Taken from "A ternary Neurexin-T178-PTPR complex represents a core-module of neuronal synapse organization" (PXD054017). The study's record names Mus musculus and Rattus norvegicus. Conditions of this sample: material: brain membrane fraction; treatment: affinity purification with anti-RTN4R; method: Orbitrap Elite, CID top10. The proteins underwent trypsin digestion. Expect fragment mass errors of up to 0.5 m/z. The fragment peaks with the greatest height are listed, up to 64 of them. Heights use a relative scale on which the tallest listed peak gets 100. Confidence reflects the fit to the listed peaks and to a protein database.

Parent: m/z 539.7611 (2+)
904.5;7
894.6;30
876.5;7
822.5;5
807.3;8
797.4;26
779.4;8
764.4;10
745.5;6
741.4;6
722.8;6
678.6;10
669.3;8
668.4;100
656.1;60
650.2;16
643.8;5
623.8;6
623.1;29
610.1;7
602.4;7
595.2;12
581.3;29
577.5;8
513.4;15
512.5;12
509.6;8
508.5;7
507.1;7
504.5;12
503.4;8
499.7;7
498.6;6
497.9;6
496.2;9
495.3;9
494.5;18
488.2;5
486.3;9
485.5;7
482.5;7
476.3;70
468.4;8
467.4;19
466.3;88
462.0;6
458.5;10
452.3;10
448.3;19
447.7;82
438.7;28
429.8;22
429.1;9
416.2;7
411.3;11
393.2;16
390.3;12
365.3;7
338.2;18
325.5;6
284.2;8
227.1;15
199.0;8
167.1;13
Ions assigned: 167.1 [b2-18]; 338.2 [y2]; 393.2 [b4-18]; 411.3 [b4]; 447.7 [y7^2+]; 448.3 [y3-18]; 466.3 [y3]; 467.4 [y3 isotope]; 476.3 [y8^2+]; 581.3 [y4]; 595.2 [b6-18]; 668.4 [y5]; 669.3 [y5 isotope]; 741.4 [b7]; 779.4 [y6-18]; 797.4 [y6]; 894.6 [y7]; 904.5 [b8]
Candidate: [Formyl]-VGPESDKYR [strong]
Modifications: formylation on the N-terminus; Formula: C46H71N13O17; Monoisotopic mass: 1077.5091 Da; Error: -1.3 ppm; Matched intensity: 53%; Neutral mass: 1077.508 Da